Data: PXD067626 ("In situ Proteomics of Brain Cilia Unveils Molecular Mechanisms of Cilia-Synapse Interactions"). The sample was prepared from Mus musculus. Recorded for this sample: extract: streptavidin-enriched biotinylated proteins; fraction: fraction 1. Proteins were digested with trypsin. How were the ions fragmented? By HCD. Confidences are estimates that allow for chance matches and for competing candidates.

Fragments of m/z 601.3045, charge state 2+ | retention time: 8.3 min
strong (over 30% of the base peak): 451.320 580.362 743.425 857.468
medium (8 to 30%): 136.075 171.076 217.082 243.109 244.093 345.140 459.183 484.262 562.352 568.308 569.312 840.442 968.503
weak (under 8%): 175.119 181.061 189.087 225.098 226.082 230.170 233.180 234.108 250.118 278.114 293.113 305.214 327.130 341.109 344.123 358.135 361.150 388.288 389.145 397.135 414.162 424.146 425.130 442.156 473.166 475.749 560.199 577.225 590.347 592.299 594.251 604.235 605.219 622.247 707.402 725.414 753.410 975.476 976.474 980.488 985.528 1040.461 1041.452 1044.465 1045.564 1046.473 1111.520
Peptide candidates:
1) TDQNYEK[+304.2071] [secure, 98%]
Chemical formula: C45[13C]7H81N11[15N]2O19 | Calculated mass: 1200.5947 Da | Cleavages seen: 5 of 6 | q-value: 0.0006 | Order taken from the database: T1-D2
Assigned peaks: 136.075 -> immonium Y, 189.087 -> a_2, 217.082 -> b_2, 243.109 -> internal-QN, 244.093 -> internal-DQ, 250.118 -> internal-NY-CO, 278.114 -> internal-NY, 293.113 -> internal-YE, 305.214 -> intact tag, 327.130 -> b_3-H2O, 345.140 -> b_3, 358.135 -> internal-DQN, 442.156 -> b_4-NH3, 451.320 -> y_1, 459.183 -> b_4, 484.262 -> y_5-H2O++, 562.352 -> y_2-H2O, 580.362 -> y_2, 592.299 -> p-H2O++, 594.251 -> a_5, 604.235 -> b_5-H2O, 605.219 -> b_5-NH3, 622.247 -> b_5, 725.414 -> y_3-H2O, 743.425 -> y_3, 840.442 -> y_4-NH3, 857.468 -> y_4, 968.503 -> y_5-NH3, 985.528 -> y_5